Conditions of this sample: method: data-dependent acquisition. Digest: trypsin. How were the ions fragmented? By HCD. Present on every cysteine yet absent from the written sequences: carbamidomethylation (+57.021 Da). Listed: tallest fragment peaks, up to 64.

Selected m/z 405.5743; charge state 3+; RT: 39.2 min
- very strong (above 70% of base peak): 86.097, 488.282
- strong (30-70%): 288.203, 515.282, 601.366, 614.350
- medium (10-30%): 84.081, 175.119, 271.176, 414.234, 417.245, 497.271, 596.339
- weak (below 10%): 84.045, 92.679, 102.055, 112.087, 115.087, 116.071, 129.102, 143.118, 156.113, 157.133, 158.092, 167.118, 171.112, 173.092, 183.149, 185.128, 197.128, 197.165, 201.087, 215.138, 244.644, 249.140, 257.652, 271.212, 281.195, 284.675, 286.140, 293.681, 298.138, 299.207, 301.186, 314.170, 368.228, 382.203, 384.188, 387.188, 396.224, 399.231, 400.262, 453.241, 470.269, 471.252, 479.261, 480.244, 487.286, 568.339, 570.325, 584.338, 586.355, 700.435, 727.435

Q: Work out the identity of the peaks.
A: y1 +R 175.119 | y2 +L 288.203 | y3 +E 417.245 | y4 +A 488.282 | y4 2+ 244.644 | y5 +L 601.366 | y5 2+ 301.186 | y6 +V 700.435 | b3 +KGI 299.207 | b4 +D 414.234 | b5 +T 515.282 | b6 +V 614.350 | b7 +L 727.435 | y1-NH3 158.092 | y2-NH3 271.176 | y3-H2O 399.231 | y4-H2O 470.269 | y4-NH3 471.252 | y5-NH3 584.338 | b3-H2O 281.195 | b4-H2O 396.224 | b5-H2O 497.271 | b5-H2O 2+ 249.140 | b6-H2O 596.339 | a3 271.212 | a5 487.286 | a6 586.355 | internal GI-CO 143.118 | internal LA-CO 157.133 | internal GI 171.112 | internal AE-CO 173.092 | internal LA 185.128 | internal AE 201.087 | internal GID 286.140 | internal LAE 314.170 | internal GIDT 387.188 | immonium E-H2O 84.045 | immonium K-NH3 84.081 | immonium L/I 86.097 | immonium E 102.055 | immonium R-NH3 112.087

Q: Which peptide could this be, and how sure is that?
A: KGIDTVLAELR
Est. probability: 0.99

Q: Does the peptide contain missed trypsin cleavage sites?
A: The sequence shows 1: after K1.